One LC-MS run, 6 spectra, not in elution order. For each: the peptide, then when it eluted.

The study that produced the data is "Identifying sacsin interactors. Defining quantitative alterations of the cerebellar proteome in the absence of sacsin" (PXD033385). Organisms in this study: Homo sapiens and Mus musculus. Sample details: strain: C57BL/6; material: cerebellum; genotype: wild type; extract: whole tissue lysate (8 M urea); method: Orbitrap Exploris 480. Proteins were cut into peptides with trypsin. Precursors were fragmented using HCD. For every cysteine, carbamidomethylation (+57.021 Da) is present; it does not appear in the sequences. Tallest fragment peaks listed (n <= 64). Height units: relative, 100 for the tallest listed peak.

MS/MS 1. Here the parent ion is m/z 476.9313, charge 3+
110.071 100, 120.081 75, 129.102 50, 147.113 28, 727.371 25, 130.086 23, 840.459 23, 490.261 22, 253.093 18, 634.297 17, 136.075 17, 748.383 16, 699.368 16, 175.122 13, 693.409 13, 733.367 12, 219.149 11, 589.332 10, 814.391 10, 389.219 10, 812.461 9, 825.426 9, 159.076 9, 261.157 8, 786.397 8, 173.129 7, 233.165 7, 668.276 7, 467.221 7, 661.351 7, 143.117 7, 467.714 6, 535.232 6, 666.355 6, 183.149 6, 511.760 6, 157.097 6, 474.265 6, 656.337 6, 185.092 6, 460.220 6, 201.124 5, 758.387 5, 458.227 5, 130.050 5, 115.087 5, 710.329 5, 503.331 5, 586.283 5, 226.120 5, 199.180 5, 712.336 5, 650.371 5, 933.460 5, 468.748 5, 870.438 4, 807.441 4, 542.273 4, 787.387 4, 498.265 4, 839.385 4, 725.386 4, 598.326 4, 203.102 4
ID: (+42.01)-SSSRPVALVTGANK (almost certain, 99%)
Marked peaks: y1-H2O (129.102) | b1 (130.050) | y1-NH3 (130.086) | y1 (147.113) | y2 (261.157) | y4 (389.219) | b4 (460.220) | y5 (490.261) | y6 (589.332) | y13^2 (650.371) | b6 (656.337) | b7 (727.371) | a8 (812.461) | b8 (840.459)
Eluted at 31.5 min

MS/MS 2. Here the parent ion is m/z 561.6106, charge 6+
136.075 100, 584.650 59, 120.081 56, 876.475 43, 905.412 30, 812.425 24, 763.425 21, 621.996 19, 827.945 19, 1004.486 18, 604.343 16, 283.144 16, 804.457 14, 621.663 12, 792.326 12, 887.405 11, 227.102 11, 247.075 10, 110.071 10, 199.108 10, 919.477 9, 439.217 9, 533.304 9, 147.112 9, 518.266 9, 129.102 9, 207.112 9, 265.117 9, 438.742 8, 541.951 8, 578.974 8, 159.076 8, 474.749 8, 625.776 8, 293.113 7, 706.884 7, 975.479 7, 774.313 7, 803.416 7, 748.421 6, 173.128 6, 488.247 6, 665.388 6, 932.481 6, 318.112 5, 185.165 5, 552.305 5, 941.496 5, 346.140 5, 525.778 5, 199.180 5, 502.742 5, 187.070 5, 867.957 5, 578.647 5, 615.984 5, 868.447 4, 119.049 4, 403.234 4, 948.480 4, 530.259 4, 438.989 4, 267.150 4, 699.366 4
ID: FFDHSGTLVMDAYEPEISRLHDSLATERK (almost certain, 99%)
Marked peaks: imm(H) (110.071) | imm(F) (120.081) | y1-H2O (129.102) | imm(Y) (136.075) | y1 (147.112) | internal-GT (159.076) | internal-DA (187.070) | internal-EP-CO (199.108) | internal-EP (227.102) | internal-MD (247.075) | b4-H2O^2 (265.117) | a2 (267.150) | internal-YE (293.113) | internal-MDA (318.112) | b6^2 (346.140) | b9^2 (502.742) | y4 (533.304) | y14^3 (552.305) | y15^3 (584.650) | y5 (604.343) | b11^2 (625.776) | y12^2 (706.884) | y13^2 (763.425) | b7-H2O (774.313) | b7 (792.326) | y7 (804.457) | y14^2 (827.945) | y15-NH3^2 (867.957) | y15^2 (876.475) | b8-H2O (887.405) | b8 (905.412) | y8 (919.477) | y16-NH3^2 (932.481) | b9 (1004.486)
Eluted at 61.6 min

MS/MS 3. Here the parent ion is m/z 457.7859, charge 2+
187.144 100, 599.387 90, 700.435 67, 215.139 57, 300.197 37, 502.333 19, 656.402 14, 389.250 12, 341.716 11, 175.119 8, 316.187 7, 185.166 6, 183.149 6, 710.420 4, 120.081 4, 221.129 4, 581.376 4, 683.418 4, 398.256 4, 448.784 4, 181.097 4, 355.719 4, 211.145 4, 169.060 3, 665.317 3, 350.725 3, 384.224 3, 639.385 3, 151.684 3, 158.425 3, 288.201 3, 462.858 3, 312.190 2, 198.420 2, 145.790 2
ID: TLTPLTLR (almost certain, 99%)
Marked peaks: y1 (175.119) | internal-PL-CO (183.149) | a2 (187.144) | internal-PL (211.145) | b2 (215.139) | y2 (288.201) | y5^2 (300.197) | internal-LTP (312.190) | b3 (316.187) | y6-H2O^2 (341.716) | y6^2 (350.725) | y3 (389.250) | y7-H2O^2 (398.256) | precursor-H2O^2 (448.784) | y4 (502.333) | y5-H2O (581.376) | y5 (599.387) | y6 (700.435)
Eluted at 41.3 min

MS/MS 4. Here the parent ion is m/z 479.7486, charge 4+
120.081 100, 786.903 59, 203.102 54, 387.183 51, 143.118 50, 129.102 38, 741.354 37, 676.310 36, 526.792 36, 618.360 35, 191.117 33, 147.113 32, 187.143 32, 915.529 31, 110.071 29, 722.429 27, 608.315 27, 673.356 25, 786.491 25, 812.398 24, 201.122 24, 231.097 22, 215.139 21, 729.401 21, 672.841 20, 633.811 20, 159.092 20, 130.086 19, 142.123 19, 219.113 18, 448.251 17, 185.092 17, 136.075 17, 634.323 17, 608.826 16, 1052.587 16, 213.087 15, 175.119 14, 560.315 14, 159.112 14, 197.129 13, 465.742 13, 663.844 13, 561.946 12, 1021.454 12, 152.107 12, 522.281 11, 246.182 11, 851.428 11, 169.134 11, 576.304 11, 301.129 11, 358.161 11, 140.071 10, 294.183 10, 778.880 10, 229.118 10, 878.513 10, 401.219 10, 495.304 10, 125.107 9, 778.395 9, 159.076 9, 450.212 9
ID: LTEDLEYHELLDRAAK (almost certain, 99%)
Marked peaks: imm(H) (110.071) | y1-H2O (129.102) | y1-NH3 (130.086) | imm(Y) (136.075) | y1 (147.113) | a2 (187.143) | b2-H2O (197.129) | y2-NH3 (201.122) | b2 (215.139) | internal-EDL (358.161) | y9^2 (526.792) | y5 (560.315) | y11-H2O^2 (663.844) | y11^2 (672.841) | y12^2 (729.401) | y13-NH3^2 (778.395) | y7 (786.491) | y13^2 (786.903) | y14^2 (851.428) | y8 (915.529) | y9 (1052.587)
Eluted at 44.6 min

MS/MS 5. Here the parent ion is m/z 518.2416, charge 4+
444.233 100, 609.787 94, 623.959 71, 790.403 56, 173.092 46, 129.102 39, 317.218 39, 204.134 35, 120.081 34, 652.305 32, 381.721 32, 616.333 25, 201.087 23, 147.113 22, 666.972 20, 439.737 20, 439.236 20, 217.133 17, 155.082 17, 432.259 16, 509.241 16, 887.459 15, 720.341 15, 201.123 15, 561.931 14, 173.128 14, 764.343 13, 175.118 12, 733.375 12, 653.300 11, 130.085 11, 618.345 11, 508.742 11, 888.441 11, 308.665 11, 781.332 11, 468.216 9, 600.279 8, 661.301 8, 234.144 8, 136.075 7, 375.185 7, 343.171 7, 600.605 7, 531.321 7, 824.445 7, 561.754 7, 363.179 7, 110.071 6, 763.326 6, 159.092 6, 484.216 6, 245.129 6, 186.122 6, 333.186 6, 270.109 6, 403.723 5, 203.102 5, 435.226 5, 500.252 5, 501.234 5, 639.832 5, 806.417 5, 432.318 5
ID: AEADRPPDPWADRTEMGR (almost certain, 99%)
Marked peaks: imm(W) (159.092) | a2 (173.092) | y1 (175.118) | b2 (201.087) | internal-ADR (343.171) | y3 (363.179) | y6^2 (375.185) | y8^2 (468.216) | y14^3 (561.931) | y15^3 (600.279) | y10^2 (609.787) | y16^3 (623.959) | b12^2 (661.301) | y17^3 (666.972) | b7-NH3 (720.341) | y13^2 (764.343)
Eluted at 32.8 min

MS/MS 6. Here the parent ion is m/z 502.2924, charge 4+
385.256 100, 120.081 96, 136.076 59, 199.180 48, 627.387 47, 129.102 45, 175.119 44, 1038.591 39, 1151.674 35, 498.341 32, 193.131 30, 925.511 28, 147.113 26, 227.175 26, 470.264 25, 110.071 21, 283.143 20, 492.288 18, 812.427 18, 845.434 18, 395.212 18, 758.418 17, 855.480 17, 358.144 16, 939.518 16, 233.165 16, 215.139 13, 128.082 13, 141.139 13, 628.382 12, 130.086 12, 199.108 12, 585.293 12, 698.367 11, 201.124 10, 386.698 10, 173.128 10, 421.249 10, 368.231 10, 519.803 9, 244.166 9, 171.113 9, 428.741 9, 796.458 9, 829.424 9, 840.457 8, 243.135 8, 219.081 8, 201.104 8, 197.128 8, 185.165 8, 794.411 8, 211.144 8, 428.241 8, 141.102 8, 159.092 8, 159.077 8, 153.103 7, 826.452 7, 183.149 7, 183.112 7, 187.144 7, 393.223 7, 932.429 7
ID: LLEVDNRVVLPMELPIR (almost certain, 99%)
Marked peaks: y1 (175.119) | internal-LP-CO (183.149) | y3^2 (193.131) | a2 (199.180) | internal-LP (211.144) | internal-LE-CO (215.139) | b2 (227.175) | internal-LE (243.135) | internal-PME (358.144) | y3-NH3 (368.231) | y3 (385.256) | y7^2 (428.241) | b8^2 (470.264) | y4 (498.341) | b9^2 (519.803) | y5 (627.387) | y6 (758.418) | b7 (840.457) | y7 (855.480) | b8 (939.518) | b9 (1038.591) | b10 (1151.674)
Eluted at 71.5 min